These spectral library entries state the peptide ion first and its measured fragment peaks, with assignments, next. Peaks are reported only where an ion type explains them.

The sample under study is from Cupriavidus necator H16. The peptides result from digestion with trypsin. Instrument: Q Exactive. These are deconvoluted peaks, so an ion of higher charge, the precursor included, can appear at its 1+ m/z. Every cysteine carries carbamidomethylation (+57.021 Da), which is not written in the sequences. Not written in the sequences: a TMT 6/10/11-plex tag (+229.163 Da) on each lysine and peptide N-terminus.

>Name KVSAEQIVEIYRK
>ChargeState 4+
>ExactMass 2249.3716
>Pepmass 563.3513
Product m/z|INTENSITY|label
102.056|25|imm. E
136.077|77|imm. Y
230.172|188|tag ion
376.278|92|y_1
559.436|33|a_1
587.431|32|b_1
658.504|33|a_2
678.417|44|y_3-NH3
686.501|20|b_2
773.532|26|b_3
808.528|71|y_4
844.570|19|b_4
973.612|68|b_5
1073.677|26|a_6
1101.672|179|b_6
1214.756|88|b_7
1277.782|21|y_8
1313.826|38|b_8
1442.864|43|b_9
1477.862|32|y_10
1564.893|34|y_11
1663.962|28|y_12
2250.394|999|parent
END
ID confidence: high

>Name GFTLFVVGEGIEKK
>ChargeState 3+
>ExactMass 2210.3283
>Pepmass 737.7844
Product m/z|INTENSITY|label
102.056|39|imm. E
120.082|139|imm. F
230.172|274|tag ion
287.194|23|b_1
376.278|134|y_1
434.262|27|b_2
535.309|44|b_3
648.394|75|b_4
795.458|88|b_5
830.503|22|y_11-NH3²⁺
894.532|54|b_6
1032.688|74|y_5
1218.748|75|y_7
1317.816|32|y_8
2211.348|999|parent
END
ID confidence: high

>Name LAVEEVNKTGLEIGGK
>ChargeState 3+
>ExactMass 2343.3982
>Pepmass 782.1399
Product m/z|INTENSITY|label
230.172|325|tag ion
315.261|62|a_1
343.256|115|b_1
376.278|65|y_1
414.293|83|b_2
433.299|27|y_2
490.321|71|y_3
513.362|49|b_3
603.405|57|y_4
642.405|36|b_4
732.448|32|y_5
771.449|48|b_5
870.519|16|b_6
902.554|49|y_7
1003.600|43|y_8
1313.820|24|a_8
1341.819|49|b_8
1360.861|14|y_9
1414.868|14|a_9
1442.867|32|b_9
1474.908|32|y_10
1499.892|41|b_10
1573.978|29|y_11
1584.976|18|a_11
1612.975|35|b_11
1703.014|31|y_12
1714.018|14|a_12
1742.018|61|b_12
1832.059|33|y_13
1855.094|23|b_13
1931.128|34|y_14
2002.165|93|y_15
2344.414|999|parent
END
ID confidence: high

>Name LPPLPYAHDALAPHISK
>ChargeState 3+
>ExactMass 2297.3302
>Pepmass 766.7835
Product m/z|INTENSITY|label
110.072|475|imm. H
136.077|208|imm. Y
169.098|84|internal AP
183.150|94|internal PL-CO
207.125|70|internal PH-CO
211.145|60|internal PL
230.172|999|tag ion
235.120|232|internal PH
253.095|118|internal HD
308.198|70|internal PPL
315.261|265|a_1
324.132|85|internal AHD
343.256|459|b_1
376.278|448|y_1
463.310|360|y_2
576.395|300|y_3
584.246|69|internal PYAHD
639.352|70|internal PPLPYA
650.446|363|b_4
709.408|66|b_11²⁺
713.453|277|y_4
747.500|58|b_5
810.507|650|y_5
881.547|125|y_6
910.558|67|b_6
981.600|166|b_7
1233.688|598|b_9
1304.725|302|b_10
1648.904|62|y_13
1956.085|136|y_16
END
ID confidence: high